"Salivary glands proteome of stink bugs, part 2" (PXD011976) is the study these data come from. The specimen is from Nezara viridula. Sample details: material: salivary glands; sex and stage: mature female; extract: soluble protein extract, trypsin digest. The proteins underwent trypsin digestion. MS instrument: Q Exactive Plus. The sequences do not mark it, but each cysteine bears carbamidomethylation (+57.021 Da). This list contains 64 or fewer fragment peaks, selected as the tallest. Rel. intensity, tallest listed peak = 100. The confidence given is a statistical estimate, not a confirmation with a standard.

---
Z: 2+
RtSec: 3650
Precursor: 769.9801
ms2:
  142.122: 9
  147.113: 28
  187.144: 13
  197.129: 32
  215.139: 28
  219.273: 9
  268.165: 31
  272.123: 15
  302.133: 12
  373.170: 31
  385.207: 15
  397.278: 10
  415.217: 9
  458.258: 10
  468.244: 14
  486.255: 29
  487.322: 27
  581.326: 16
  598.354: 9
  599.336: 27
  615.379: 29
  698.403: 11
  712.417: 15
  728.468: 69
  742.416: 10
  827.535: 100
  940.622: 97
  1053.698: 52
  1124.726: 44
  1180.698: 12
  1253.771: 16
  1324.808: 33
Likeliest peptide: ITAEALLVLQQLVK - firm
Share of listed intensity explained: 96% | Backbone bonds with an ion: 11 of 13 | Protein match: Cullin-associated NEDD8-dissociated protein 1 (NEZAVI_LOCUS14288, A0A9P0MXR8) | Protein positions: 531-544 | Protein's organism: Nezara viridula | Order taken from the database: I1-T2, L12-V13
Fragment ions: y(1) 147.11, a(2) 187.14, b(2)-H2O 197.13, b(2) 215.14, b(3)-H2O 268.17, internal AEA 272.12, internal TAE 302.13, internal TAEA 373.17, internal AEAL 385.21, internal ALLV 397.28, b(4) 415.22, a(5) 458.26, b(5)-H2O 468.24, b(5) 486.26, y(4) 487.32, b(6)-H2O 581.33, y(5)-NH3 598.35, b(6) 599.34, y(5) 615.38, b(7) 712.42, y(6) 728.47, y(7) 827.54, y(8) 940.62, y(9) 1053.70, y(10) 1124.73, b(11) 1180.70, y(11) 1253.77, y(12) 1324.81